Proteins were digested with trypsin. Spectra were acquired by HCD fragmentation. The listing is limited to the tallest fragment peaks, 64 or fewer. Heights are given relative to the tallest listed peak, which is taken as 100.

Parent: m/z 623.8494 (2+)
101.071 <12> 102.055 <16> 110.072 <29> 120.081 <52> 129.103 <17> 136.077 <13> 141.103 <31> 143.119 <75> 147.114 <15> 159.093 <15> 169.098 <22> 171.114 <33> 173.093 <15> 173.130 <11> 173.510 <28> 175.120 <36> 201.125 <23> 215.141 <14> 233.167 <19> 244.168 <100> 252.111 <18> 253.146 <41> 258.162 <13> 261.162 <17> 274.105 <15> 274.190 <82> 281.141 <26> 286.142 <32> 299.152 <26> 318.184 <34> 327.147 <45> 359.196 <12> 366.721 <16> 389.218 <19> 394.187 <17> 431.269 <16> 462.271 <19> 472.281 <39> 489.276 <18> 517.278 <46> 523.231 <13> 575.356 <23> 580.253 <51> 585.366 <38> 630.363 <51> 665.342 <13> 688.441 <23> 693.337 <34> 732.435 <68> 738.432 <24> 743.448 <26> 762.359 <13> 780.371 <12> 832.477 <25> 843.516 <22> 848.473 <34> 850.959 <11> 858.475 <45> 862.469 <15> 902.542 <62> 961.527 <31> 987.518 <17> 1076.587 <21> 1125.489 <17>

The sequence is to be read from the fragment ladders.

Taking the precursor at m/z 623.8494 with its charge of 2+, we get a neutral mass of 1245.684 Da.

y-ion series, C-terminus onward, starting at 19.018 (water plus a proton):
y1 175.120: +156.102 = R
y2 274.190: +99.070 = V
y4 462.271: +188.081 = maybe G + M, or S + T; order not shown
y5 575.356: +113.085 = L/I
y6 688.441: +113.085 = L/I
y7 848.473: +160.032 = C(+57.02)
y9 1076.587: +228.114 = maybe D + L/I, or E + V; order not shown
From the last y ion up to MH+: 170.10 = maybe A + V, or G + L/I; order not shown

b-ion ladder, read starting at the N-terminus, from a single proton (1.007):
b2 171.114: +170.107 = maybe A + V, or G + L/I; order not shown
b3 286.142: +115.028 = D

Given the precursor mass, the b ion at 286.142 and the y ion at 848.473 break bonds that are 113.08 apart: L/I

Putting the steps together: <170.107>DLC(cam)LL<188.081>VR. This is not a full sequence. Each L may be isoleucine.

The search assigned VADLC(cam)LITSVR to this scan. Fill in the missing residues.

VA accounts for the 170.107 gap (calc. 170.106).
TS accounts for the 188.081 gap (calc. 188.080).
Its calculated mass is 1245.675 Da, and the precursor gives 1245.684.

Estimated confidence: 0.99
Assigned peaks: 143.12 [a_2+] | 171.11 [b_2+] | 175.12 [y_1+] | 274.19 [y_2+] | 286.14 [b_3+] | 462.27 [y_4+] | 472.28 [y_8-H2O++] | 575.36 [y_5+] | 688.44 [y_6+] | 848.47 [y_7+] | 1076.59 [y_9+]